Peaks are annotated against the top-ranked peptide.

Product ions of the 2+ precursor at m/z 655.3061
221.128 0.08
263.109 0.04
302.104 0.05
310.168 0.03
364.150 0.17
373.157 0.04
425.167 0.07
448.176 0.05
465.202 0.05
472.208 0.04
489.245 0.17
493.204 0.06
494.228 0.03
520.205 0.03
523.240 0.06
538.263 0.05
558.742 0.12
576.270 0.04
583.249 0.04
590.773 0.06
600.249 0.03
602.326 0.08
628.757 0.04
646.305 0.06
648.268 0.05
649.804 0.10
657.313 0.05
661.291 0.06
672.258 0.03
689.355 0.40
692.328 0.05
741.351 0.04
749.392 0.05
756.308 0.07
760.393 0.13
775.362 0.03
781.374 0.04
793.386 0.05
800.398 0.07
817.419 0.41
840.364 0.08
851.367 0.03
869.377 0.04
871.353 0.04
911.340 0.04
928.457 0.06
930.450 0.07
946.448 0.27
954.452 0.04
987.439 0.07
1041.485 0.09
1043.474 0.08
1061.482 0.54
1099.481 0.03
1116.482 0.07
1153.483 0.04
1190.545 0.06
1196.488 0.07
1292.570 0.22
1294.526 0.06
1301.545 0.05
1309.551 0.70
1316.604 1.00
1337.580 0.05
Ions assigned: 221.128 [a2+] | 364.150 [b3+] | 472.208 [y4-NH3+] | 489.245 [y4+] | 602.326 [y5+] | 646.305 [precursor-H2O++] | 689.355 [y6+] | 760.393 [y7+] | 800.398 [y8-NH3+] | 817.419 [y8+] | 928.457 [y9-H2O+] | 946.448 [y9+] | 1043.474 [y10-H2O+] | 1061.482 [y10+] | 1190.545 [y11-H2O+]
Proposed sequence: TFDEGASINNNK, probability 0.99
PTMs: none; Monoisotopic mass: 1308.5946 Da; Precursor mass error: +2.3 ppm; Intensity explained: 38%; Bonds covered: 7 of 11; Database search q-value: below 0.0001; Source protein: UDP-N-acetylmuramoylalanine--D-glutamate ligase (murD, A5FIY1); Protein's organism: Flavobacterium johnsoniae; Precursor neutral mass: 1308.598 Da

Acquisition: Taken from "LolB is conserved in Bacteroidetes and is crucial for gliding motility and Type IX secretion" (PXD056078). Sample origin: Flavobacterium johnsoniae. Protein digestion was performed with trypsin. What were the spectra measured on? timsTOF Pro.